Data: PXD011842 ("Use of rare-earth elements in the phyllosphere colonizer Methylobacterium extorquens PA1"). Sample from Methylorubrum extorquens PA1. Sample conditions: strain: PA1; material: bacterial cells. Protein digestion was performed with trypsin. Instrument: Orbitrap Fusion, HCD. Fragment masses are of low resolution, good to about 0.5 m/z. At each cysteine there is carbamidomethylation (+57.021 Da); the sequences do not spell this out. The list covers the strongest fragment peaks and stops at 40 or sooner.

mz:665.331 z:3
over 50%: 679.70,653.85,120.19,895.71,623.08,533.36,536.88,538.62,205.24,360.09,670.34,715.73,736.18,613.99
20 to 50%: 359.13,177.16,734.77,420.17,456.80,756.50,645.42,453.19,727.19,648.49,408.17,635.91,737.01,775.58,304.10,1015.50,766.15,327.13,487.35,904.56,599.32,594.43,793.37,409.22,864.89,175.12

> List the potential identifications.
GFGFVELGDGSGDAFLHIR 99%

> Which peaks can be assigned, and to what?
120.19,Imm-F
175.12,y1+
177.16,a2+
205.24,b2+
536.88,y10++
538.62,y4+
594.43,y11++
623.08,y12++
679.70,y13++
756.50,y6+
793.37,y15++
895.71,y17++
1015.50,y9+

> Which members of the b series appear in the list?
b2.

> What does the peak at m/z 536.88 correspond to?
The ion y10++ accounts for m/z 536.88: the last 10 residues (GSGDAFLHIR), charge 2+.

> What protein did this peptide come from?
Putative transcriptional regulator, cold shock protein (TK0001_2794, A0A1P8QSU0), residues 90 to 108; it is shared, with other genes numbering 1.